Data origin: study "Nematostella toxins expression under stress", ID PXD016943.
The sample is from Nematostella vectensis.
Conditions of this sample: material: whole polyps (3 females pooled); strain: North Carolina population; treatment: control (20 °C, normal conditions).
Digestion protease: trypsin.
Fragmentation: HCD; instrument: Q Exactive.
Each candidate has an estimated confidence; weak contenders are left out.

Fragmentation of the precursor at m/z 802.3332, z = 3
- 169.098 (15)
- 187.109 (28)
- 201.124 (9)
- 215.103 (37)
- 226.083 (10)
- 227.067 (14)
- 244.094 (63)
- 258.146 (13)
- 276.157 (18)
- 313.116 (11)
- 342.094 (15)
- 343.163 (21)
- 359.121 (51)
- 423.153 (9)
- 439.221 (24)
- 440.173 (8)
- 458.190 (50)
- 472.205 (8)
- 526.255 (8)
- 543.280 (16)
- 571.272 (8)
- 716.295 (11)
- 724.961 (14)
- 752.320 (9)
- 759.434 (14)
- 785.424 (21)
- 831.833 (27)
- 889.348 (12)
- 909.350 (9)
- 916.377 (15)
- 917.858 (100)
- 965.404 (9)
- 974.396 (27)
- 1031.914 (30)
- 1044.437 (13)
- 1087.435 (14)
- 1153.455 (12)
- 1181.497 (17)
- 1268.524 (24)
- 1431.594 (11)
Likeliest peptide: VDQDIGDC[Carbamidomethyl]AYSHQC[Carbamidomethyl]TSEYEK (very strong)
PTMs: carbamidomethylation on C8 and carbamidomethylation on C14
Molecular formula: C98H145N27O40S2
Calculated mass: 2403.9584 Da
Share of listed intensity explained: 81%
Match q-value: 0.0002
Precursor neutral mass: 2403.978 Da
Order not fixed by the main ion series: C8-A9, C14-E17, E19-K20
Explained peaks:
y2: 276.16
y3: 439.22
y7: 916.38
y8: 1044.44
y9: 1181.50
y10: 1268.52
y11: 1431.59
y11^2: 716.30
y13^2: 831.83
y14^2: 889.35
y15^2: 917.86
y17^2: 1031.91
y19^2: 1153.46
b2: 215.10
b3: 343.16
b4: 458.19
b5: 571.27
b9: 974.40
y2-18: 258.15
y15-17^2: 909.35
y16-18^2: 965.40
y18-17^2: 1087.44
a2: 187.11
a5: 543.28
int DQ: 244.09
int DQD: 359.12
int DQDI: 472.21